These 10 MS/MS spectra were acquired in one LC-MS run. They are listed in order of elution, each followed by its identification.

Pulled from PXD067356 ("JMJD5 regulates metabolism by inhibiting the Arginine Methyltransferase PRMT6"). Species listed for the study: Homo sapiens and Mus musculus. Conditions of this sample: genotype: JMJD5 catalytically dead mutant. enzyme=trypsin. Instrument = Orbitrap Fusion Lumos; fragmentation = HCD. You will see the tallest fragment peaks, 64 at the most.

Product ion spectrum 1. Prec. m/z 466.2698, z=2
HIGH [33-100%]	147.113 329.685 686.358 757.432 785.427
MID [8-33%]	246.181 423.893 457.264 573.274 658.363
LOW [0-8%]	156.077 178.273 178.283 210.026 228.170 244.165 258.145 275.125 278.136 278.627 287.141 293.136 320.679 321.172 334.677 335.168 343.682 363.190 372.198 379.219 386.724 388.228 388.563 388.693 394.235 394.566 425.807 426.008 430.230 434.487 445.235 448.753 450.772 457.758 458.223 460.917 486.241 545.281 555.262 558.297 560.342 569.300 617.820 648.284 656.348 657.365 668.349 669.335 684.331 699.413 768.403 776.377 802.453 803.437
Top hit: GSARNSLVK
ID confidence: 0.99
Backbone bonds with an ion: 5 of 8 | Protein: Coilin (COIL, P38432) | Location: 221-229
Matched peaks: y1 at 147.113, y2 at 246.181, y5 at 560.342, b4 at 372.198, b5 at 486.241, b6 at 573.274, b6^2 at 287.141, b7 at 686.358, b7^2 at 343.682, b8 at 785.427, y2-18 at 228.170, y6-17 at 699.413, b6-18 at 555.262, b6-18^2 at 278.136, b6-17^2 at 278.627, b7-18 at 668.349, b7-17 at 669.335, b7-18^2 at 334.677, b7-17^2 at 335.168, b8-17 at 768.403, a6 at 545.281, a7 at 658.363, a8 at 757.432, prec-18^2 at 457.264, prec-17^2 at 457.758

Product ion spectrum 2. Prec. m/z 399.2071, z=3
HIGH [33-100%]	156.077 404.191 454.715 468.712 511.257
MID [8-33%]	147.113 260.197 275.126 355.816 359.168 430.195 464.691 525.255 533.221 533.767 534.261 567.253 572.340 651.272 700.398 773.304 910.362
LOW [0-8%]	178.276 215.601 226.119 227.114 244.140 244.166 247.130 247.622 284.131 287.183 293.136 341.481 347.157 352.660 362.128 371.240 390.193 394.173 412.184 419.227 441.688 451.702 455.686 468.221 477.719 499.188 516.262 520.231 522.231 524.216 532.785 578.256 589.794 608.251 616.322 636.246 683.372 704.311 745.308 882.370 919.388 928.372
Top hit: SRDYEREIK
ID confidence: 0.99
Backbone bonds with an ion: 7 of 8 | Protein: Lymphoid-specific helicase (HELLS, Q9NRZ9) | Location: 777-785
Matched peaks: y1 at 147.113, y2 at 260.197, y6^2 at 419.227, b2 at 244.140, b3 at 359.168, b4 at 522.231, b5 at 651.272, b6^2 at 404.191, b7^2 at 468.712, b8^2 at 525.255, b2-17 at 227.114, b7-17 at 919.388, int. YERE at 578.256

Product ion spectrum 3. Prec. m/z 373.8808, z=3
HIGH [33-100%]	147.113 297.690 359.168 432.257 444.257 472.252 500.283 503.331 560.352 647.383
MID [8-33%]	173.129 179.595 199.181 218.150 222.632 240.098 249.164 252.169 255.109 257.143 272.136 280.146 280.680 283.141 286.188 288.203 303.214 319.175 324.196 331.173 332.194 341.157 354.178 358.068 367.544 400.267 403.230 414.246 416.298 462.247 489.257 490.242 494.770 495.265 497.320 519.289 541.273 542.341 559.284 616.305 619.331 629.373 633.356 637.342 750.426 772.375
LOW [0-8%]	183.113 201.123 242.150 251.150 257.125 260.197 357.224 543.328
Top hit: IQQLHPANAK
ID confidence: 0.99
Backbone bonds with an ion: 8 of 9
Matched peaks: y1 at 147.113, y2 at 218.150, y3 at 332.194, y4 at 403.230, y5 at 500.283, y6 at 637.342, y6^2 at 319.175, y7 at 750.426, b2 at 242.150, y2-17 at 201.123, y9-17^2 at 495.265
Looks chimeric with: DRSLSGSLRK [z=3] - b2 at 272.136, y2 at 303.214, b3 at 359.168, y3 at 416.298, b4 at 472.252, y4 at 503.331, b5 at 559.284, y5 at 560.352, b6 at 616.305, y6 at 647.383

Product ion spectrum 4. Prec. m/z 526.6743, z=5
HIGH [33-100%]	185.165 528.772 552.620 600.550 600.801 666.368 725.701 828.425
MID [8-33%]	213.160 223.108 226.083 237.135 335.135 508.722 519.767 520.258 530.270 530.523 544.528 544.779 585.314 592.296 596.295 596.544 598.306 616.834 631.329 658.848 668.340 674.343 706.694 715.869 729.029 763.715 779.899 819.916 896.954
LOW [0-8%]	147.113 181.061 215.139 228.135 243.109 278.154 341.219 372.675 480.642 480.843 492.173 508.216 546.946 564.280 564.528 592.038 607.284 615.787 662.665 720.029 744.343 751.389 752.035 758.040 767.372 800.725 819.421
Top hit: LVQNGPEVHPGANFIQQRHTQMK
ID confidence: 0.99
Backbone bonds with an ion: 16 of 22 | Protein: DNA-directed RNA polymerase III subunit RPC1 (POLR3A, O14802) | Location: 407-429
Matched peaks: y1 at 147.113, y2 at 278.154, y8^2 at 528.772, y9^2 at 585.314, y10^2 at 658.848, y11^2 at 715.869, y12^2 at 751.389, y13^2 at 779.899, y14^2 at 828.425, y14^3 at 552.620, y15^2 at 896.954, y15^3 at 598.306, y16^3 at 631.329, y17^3 at 674.343, y18^3 at 706.694, y19^3 at 725.701, y20^3 at 763.715, b2 at 213.160, b3 at 341.219, y8-18^2 at 519.767, y14-17^2 at 819.916, a2 at 185.165, int. VQ at 228.135, int. VH at 237.135, int. QN at 243.109

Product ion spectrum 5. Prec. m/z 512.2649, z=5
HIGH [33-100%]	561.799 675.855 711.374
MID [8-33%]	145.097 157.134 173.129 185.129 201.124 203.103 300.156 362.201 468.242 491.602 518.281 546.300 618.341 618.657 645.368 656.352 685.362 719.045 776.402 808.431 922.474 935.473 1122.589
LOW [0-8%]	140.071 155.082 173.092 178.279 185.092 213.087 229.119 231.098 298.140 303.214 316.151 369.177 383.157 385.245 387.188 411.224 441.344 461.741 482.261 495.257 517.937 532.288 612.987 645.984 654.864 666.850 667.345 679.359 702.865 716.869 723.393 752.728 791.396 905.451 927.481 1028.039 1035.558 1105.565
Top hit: ATETTSLSSKPEYVKPDFRWSK
ID confidence: 0.90
Backbone bonds with an ion: 10 of 21 | Protein: Centrosomal protein of 192 kDa (CEP192, Q8TEP8) | Location: 1117-1138
Matched peaks: y5 at 723.393, y5^2 at 362.201, y7 at 935.473, y7^2 at 468.242, y8^2 at 532.288, y12^2 at 776.402, y12^3 at 517.937, y15^2 at 927.481, y15^3 at 618.657, y16^3 at 656.352, y17^3 at 685.362, y18^3 at 719.045, y19^3 at 752.728, b2 at 173.092, b2-18 at 155.082, a2 at 145.097

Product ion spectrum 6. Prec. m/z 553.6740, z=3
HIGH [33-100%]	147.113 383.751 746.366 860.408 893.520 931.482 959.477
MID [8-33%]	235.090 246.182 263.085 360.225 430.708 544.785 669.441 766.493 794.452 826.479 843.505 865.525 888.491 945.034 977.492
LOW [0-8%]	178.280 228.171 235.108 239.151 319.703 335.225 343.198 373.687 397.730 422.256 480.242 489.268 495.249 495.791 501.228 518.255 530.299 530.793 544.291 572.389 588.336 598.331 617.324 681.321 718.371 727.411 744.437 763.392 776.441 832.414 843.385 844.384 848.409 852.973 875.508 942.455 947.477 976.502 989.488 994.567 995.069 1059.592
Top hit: EQLRVPAVPPGVRIK
ID confidence: 0.90
Backbone bonds with an ion: 5 of 14 | Protein: DNA-directed RNA polymerase III subunit RPC5 (POLR3E, Q9NVU0) | Location: 484-498
Matched peaks: y1 at 147.113, y5 at 572.389, y6 at 669.441, y6^2 at 335.225, y7 at 766.493, y7^2 at 383.751, b7 at 794.452, b7^2 at 397.730, b8 at 893.520, b9^2 at 495.791, b7-18 at 776.441, b8-18 at 875.508, a3 at 343.198, a8 at 865.525

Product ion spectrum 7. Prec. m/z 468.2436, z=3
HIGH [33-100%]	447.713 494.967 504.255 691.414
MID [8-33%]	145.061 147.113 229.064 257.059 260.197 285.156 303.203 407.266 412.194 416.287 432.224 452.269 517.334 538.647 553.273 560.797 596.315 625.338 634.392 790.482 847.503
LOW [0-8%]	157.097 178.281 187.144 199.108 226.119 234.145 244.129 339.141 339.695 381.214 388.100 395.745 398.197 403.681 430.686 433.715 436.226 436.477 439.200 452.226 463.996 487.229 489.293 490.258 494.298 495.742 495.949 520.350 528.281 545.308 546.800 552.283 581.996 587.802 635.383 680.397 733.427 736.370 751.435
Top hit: NSHITPQMLFSK
ID confidence: 0.90
Backbone bonds with an ion: 8 of 11 | Protein: Breast cancer type 2 susceptibility protein (BRCA2, P51587) | Location: 1083-1094
Matched peaks: y1 at 147.113, y2 at 234.145, y3 at 381.214, y4 at 494.298, y5 at 625.338, b3 at 339.141, b4 at 452.226, b5 at 553.273, y6-17 at 736.370

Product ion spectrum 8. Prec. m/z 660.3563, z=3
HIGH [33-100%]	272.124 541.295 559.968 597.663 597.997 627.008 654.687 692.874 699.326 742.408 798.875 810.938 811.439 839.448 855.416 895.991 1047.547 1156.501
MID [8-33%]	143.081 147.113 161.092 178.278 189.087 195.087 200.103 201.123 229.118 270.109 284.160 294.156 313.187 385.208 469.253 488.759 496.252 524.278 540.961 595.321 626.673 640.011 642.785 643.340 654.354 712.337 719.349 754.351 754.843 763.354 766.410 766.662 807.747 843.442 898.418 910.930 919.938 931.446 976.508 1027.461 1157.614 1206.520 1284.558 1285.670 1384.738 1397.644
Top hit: TSIGHVVQLLYRASC(+57.02)FK
ID confidence: 0.99
Backbone bonds with an ion: 11 of 16
Matched peaks: y1 at 147.113, y7 at 931.446, y9 at 1157.614, y10 at 1285.670, y10^2 at 643.340, y11 at 1384.738, y11^2 at 692.874, y12^2 at 742.408, y13^2 at 810.938, y14^2 at 839.448, y14^3 at 559.968, y15^2 at 895.991, y15^3 at 597.663, y16^3 at 626.673, b2 at 189.087, b5 at 496.252, b6 at 595.321, b15^2 at 843.442, b3-18 at 284.160, a2 at 161.092, prec-18^3 at 654.354, prec-17^3 at 654.687, int. GHV at 294.156, y15^3 isotope at 597.997, y16^3 isotope at 627.008, y13^2 isotope at 811.439

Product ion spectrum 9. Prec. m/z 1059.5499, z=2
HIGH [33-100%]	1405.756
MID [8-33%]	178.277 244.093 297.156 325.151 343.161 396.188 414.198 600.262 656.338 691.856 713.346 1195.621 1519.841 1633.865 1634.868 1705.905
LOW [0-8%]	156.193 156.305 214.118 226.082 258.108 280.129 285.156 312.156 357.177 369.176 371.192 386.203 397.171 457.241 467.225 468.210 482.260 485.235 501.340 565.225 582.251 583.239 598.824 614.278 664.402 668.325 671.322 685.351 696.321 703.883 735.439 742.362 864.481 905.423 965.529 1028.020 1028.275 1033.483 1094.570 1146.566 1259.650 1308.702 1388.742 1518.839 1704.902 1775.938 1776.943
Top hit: ENVAADIPITETEAYQLLK
ID confidence: 0.99
Backbone bonds with an ion: 14 of 18 | Protein: Centrosomal protein kizuna (KIZ, Q2M2Z5) | Location: 550-568
Matched peaks: y4 at 501.340, y5 at 664.402, y6 at 735.439, y7 at 864.481, y8 at 965.529, y9 at 1094.570, y10 at 1195.621, y11 at 1308.702, y12 at 1405.756, y13 at 1518.839, y14 at 1633.865, y15 at 1704.902, y16 at 1775.938, b2 at 244.093, b3 at 343.161, b4 at 414.198, b5 at 485.235, b6 at 600.262, b7 at 713.346, y12-17 at 1388.742, b2-18 at 226.082, b3-18 at 325.151, b4-18 at 396.188, b4-17 at 397.171, b5-18 at 467.225, b5-17 at 468.210, b6-18 at 582.251, b6-17 at 583.239, b7-17 at 696.321, a4 at 386.203, a5 at 457.241, a7 at 685.351, int. NV at 214.118, int. AAD at 258.108, int. NVA at 285.156, int. VAAD at 357.177, int. AADI at 371.192, int. PITETE at 671.322, y13 isotope at 1519.841, y14 isotope at 1634.868, y15 isotope at 1705.905, y16 isotope at 1776.943

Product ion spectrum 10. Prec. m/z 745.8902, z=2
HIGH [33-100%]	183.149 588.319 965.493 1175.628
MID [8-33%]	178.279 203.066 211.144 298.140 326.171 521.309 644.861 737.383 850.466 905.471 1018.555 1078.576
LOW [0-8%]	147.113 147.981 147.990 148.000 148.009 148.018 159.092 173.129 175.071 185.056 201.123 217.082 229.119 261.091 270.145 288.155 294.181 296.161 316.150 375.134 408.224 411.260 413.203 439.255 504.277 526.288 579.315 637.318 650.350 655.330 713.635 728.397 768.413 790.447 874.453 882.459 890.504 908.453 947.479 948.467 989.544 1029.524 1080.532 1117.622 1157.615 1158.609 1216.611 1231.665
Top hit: DSLPIDLSELNFK
ID confidence: 0.99
Backbone bonds with an ion: 11 of 12 | Protein: TOG array regulator of axonemal microtubules protein 1 (TOGARAM1, Q9Y4F4) | Location: 948-960
Matched peaks: y1 at 147.113, y2 at 294.181, y3 at 408.224, y4 at 521.309, y5 at 650.350, y6 at 737.383, y7 at 850.466, y8 at 965.493, y9 at 1078.576, y10 at 1175.628, y10^2 at 588.319, y11^2 at 644.861, b2 at 203.066, b3 at 316.150, b4 at 413.203, b5 at 526.288, y4-17 at 504.277, y8-18 at 947.479, y8-17 at 948.467, y10-18 at 1157.615, y10-17 at 1158.609, y10-18^2 at 579.315, b2-18 at 185.056, b3-18 at 298.140, a2 at 175.071, a3 at 288.155, int. SL-28 at 173.129, int. LP-28 at 183.149, int. SL at 201.123, int. LP at 211.144, int. SE at 217.082, int. ID at 229.119, int. PID at 326.171, int. SLPI at 411.260, int. LPID at 439.255, int. PIDLSE at 655.330